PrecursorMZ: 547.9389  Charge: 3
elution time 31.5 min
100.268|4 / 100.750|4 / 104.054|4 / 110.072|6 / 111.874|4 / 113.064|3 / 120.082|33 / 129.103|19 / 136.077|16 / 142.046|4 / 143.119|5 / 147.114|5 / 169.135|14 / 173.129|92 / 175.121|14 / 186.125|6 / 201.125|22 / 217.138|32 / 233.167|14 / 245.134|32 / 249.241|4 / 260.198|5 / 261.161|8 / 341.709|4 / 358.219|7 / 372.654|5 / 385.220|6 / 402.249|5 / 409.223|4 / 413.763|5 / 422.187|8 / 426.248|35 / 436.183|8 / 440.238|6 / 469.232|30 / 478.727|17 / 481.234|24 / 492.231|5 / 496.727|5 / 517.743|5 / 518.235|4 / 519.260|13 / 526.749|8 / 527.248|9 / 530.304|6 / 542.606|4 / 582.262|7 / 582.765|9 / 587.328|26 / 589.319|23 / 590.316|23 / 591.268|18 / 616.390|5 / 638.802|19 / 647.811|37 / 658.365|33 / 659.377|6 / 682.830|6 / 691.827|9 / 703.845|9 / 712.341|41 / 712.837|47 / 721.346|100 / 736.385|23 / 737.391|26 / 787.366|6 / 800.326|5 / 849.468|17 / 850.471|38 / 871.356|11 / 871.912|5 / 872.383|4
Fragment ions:
721.346: y_13 2+
173.129: a_2
712.837: y_13-NH3 2+
712.341: y_13-H2O 2+
647.811: y_12 2+
658.365: y_6
120.082: F immonium
587.328: y_5
481.234: y_13 3+
590.316: b_5
201.125: b_2
638.802: y_12-H2O 2+
591.268: y_11 2+
175.121: y_1
233.167: internal LF-CO
871.356: b_8
582.765: y_11-NH3 2+
527.248: y_10 2+ isotope
526.749: y_10 2+
261.161: internal LF
582.262: y_11-H2O 2+
385.220: y_3-NH3
530.304: y_4
402.249: y_3
800.326: b_7
517.743: y_10-H2O 2+
518.235: y_10-NH3 2+
Possible sequences:
  SLFLEDGALAGQNIR and a calcium ion in place of two protons (+37.947 Da), position not fixed by the fragments - 90%
Protein match: 3-methyl-2-oxobutanoate dehydrogenase subunit beta (C3Y92_16765, A0A4P6HNH4); Position in protein: 212-226

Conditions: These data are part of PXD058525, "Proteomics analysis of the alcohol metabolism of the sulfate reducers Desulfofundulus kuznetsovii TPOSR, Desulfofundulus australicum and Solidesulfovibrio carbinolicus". Experimental condition: material: cells; genotype: wild type; treatment: electron donor: ethanol; dose: 20 mM; medium: sulfate basal medium with cobalt and vitamin B12; time: mid-exponential phase. Enzymatic digestion was performed using trypsin. Mass spectrometer: Orbitrap Exploris 480. Fragmentation method: HCD.